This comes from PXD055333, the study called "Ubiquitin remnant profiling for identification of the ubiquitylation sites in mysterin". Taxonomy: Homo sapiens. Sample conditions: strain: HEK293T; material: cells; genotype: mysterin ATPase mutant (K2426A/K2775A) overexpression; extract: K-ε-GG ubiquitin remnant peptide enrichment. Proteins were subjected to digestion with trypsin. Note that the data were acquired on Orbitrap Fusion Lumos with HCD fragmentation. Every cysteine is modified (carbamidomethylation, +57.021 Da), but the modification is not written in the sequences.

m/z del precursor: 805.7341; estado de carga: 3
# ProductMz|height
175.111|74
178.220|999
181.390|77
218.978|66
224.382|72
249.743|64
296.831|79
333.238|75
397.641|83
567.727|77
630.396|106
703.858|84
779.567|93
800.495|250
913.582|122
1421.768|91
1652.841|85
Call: GSCGLEYNLDYTELGLQK(+114.04)LK - 0.55
Peak labels:
y4+	630.396
y6+	800.495
y7+	913.582
y11+	1421.768